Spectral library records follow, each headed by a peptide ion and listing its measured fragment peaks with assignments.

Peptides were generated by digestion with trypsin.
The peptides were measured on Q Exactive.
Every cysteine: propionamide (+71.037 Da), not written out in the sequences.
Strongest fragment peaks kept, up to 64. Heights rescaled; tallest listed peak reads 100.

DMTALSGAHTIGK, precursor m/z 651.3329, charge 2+
101.071 12
102.056 23
110.072 38 imm. H
115.051 11
120.081 18
129.103 41 y1-H2O
130.087 15 y1-NH3
136.076 55
143.118 12
145.097 19 TA-CO internal
147.113 25 y1
155.082 11 TA-H2O internal
157.134 12
159.076 19
171.077 58
172.071 21
173.092 35 TA internal
173.128 12 LS-CO internal
175.119 40
186.124 11 y2-H2O
187.072 49
187.107 15 y2-NH3
201.123 14 LS internal
204.134 48 y2
219.080 98 a2
233.095 14 MT internal
244.092 16
247.075 69 b2
266.125 23 GAH internal
273.119 16
300.192 13 y3-NH3
301.114 26
330.112 72 b3-H2O
348.123 40 b3
351.205 18
367.169 11
391.164 10 a4
401.149 59 b4-H2O
418.266 18 y4
419.158 33 b4
426.209 36
436.183 17
454.207 17
549.272 29
551.768 11
555.329 19 y5
567.289 23
612.303 16
620.300 15
633.306 17
638.331 12
677.318 16
683.391 34 y7
684.411 13
752.408 20 y8-H2O
770.417 100 y8
780.378 18
812.440 10
837.400 31
883.503 56 y9
954.538 37 y10
970.494 11
1000.466 11
1055.583 24 y11
Confidence: 0.99